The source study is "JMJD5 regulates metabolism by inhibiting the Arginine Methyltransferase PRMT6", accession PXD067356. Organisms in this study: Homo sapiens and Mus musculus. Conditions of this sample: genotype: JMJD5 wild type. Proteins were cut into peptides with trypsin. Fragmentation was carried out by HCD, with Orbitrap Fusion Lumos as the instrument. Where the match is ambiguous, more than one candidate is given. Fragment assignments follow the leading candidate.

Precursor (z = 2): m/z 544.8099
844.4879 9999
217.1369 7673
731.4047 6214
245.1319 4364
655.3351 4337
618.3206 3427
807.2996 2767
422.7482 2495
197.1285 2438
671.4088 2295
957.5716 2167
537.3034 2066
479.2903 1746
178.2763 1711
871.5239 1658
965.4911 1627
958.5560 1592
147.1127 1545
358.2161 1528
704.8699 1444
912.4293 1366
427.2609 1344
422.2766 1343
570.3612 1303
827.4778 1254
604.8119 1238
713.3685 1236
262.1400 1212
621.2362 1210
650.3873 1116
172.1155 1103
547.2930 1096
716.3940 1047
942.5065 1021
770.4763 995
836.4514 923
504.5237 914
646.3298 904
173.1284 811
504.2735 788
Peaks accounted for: {"y1": 147.1127, "y2": 262.1400, "y5": 618.3206, "y6": 731.4047, "y7": 844.4879, "y7 2+": 422.7482, "y8": 957.5716, "y8 2+": 479.2903, "b2": 245.1319, "b3": 358.2161, "b7": 827.4778, "b8": 942.5065, "a2": 217.1369}
Candidate: MLLLAREDK [99%]
PTMs: none | Error: -0.7 ppm | Cleavages seen: 6 of 8 | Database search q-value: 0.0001 | Protein: Proteasomal ATPase-associated factor 1 (PAAF1, Q9BRP4) | Residues whose order the peaks leave open: A5-E7
Apparently also in the isolation window: MSTVTPNIVK, charge 2, m/z 545.30; its peaks: y5 570.3612, y6 671.4088, y7 770.4763, y8 871.5239, y9 958.5560